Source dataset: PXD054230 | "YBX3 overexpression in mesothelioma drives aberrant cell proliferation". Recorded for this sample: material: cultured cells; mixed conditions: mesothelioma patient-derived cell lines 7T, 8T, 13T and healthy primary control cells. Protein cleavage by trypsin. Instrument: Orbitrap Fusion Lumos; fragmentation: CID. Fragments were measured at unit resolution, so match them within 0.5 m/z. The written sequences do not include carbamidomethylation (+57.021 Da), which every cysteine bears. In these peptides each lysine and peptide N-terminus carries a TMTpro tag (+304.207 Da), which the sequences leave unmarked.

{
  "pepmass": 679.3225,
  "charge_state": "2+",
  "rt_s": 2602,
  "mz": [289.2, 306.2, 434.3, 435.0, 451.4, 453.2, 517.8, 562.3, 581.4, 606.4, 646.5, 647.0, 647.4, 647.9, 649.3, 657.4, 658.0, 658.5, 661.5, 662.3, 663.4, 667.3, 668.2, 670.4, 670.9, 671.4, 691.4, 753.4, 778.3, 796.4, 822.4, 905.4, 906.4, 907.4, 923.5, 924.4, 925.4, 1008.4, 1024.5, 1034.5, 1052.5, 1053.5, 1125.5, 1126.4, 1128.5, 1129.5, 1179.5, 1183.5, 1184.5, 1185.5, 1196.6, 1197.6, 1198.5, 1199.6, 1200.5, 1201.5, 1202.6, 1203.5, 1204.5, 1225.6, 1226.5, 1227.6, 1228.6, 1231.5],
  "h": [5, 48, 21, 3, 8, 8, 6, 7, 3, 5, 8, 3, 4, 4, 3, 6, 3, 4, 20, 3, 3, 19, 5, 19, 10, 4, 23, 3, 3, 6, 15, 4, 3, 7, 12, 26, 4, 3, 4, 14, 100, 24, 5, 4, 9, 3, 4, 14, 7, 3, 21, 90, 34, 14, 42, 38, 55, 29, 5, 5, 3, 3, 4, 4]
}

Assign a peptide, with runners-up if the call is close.
EQEMTEMR
Match confidence: secure

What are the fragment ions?
289.2 is y2-NH3; 306.2 is y2; 434.3 is b1; 562.3 is b2; 649.3 is y5-H2O; 663.4 is a3; 667.3 is y5; 668.2 is y5 iso1; 670.4 is p-H2O++; 691.4 is b3; 778.3 is y6-H2O; 796.4 is y6; 822.4 is b4; 905.4 is b5-H2O; 907.4 is y7-NH3; 923.5 is b5; 924.4 is y7; 925.4 is y7 iso1; 1024.5 is a6; 1034.5 is b6-H2O; 1052.5 is b6; 1053.5 is b6 iso1; 1183.5 is b7; 1184.5 is b7 iso1

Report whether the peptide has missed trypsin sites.
It has none.

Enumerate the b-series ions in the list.
b1, b2, b3, b4, b5, b6 and b7.

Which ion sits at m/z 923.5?
m/z 923.5 is due to b5, that is, the first 5 residues (EQEMT), charge 1+.